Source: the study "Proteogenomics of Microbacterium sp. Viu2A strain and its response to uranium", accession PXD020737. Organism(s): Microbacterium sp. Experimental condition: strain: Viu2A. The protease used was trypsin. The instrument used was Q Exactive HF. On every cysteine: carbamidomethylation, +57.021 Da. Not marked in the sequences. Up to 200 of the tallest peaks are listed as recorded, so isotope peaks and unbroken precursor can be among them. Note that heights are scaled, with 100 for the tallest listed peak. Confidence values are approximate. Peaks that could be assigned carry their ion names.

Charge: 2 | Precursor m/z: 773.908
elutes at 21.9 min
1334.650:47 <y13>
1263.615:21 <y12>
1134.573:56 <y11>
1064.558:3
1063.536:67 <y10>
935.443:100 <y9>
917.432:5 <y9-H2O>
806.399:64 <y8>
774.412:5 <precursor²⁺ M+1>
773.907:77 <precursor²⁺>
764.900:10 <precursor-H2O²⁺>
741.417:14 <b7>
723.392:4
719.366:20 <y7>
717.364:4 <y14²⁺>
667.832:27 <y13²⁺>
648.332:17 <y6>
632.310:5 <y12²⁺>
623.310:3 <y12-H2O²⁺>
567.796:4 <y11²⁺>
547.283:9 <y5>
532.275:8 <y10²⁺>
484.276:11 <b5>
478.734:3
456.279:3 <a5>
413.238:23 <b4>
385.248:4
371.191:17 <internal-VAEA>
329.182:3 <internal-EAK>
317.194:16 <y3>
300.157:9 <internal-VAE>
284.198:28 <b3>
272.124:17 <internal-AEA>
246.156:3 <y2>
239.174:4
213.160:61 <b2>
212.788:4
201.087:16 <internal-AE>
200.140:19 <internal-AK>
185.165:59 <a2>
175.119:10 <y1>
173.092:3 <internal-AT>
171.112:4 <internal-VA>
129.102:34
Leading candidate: IVAEAKESATTEAAR (99%)
PTMs: none; Molecular formula: C64H111N19O25; Explained intensity: 94%; Cleavages seen: 13 of 14; Order taken from the database: T11-E12